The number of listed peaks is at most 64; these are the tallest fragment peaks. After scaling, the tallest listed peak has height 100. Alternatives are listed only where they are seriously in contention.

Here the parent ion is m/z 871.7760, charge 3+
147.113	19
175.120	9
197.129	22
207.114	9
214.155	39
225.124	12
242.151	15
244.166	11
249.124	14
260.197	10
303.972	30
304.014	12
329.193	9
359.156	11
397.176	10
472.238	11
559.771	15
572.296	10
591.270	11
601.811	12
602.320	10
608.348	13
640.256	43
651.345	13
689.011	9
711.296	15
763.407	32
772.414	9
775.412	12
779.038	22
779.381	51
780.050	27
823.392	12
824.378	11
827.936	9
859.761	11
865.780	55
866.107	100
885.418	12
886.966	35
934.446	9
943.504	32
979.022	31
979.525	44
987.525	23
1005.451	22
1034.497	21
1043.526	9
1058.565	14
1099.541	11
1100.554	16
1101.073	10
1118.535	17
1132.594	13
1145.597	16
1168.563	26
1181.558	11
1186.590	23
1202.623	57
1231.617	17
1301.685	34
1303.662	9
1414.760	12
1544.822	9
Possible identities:
* QLGDNEAITQEIVGSAHLENYALK (confidence 99%)
Elemental formula: C113H181N31O40
Calculated mass: 2612.3082 Da
Mass error: -0.8 ppm
Backbone bonds with an ion: 15 of 23
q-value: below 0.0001
Protein: Vacuolar protein sorting-associated protein VTA1 homolog (VTA1, Q32L63)
Neutral mass: 2612.306 Da
Assignments:
* 147.11 = y1
* 214.16 = a2
* 225.12 = b2-17
* 242.15 = b2
* 260.20 = y2
* 359.16 = int(TQE)
* 397.18 = b4-17
* 472.24 = int(ITQE)
* 601.81 = y11^2
* 608.35 = y5
* 640.26 = b6-17
* 651.35 = y12^2
* 711.30 = b7-17
* 763.41 = y14-18^2
* 772.41 = y14^2
* 823.39 = b8-18
* 824.38 = b8-17
* 827.94 = y15-17^2
* 865.78 = prec-18^3
* 866.11 = prec-17^3
* 886.97 = y16^2
* 943.50 = y17^2
* 979.02 = y18^2
* 979.53 = y18^2 M+1
* 987.53 = y8
* 1058.57 = y9
* 1100.55 = y20^2
* 1145.60 = y10
* 1168.56 = b22-18^2
* 1181.56 = b11-18
* 1186.59 = y22^2
* 1202.62 = y11
* 1301.69 = y12
* 1414.76 = y13

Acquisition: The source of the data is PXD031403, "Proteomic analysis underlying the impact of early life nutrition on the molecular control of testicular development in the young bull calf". The analysed material came from Bos taurus. Experimental condition: material: testes parenchyma. The digesting enzyme was trypsin. Precursors were fragmented using HCD; instrument: Q Exactive.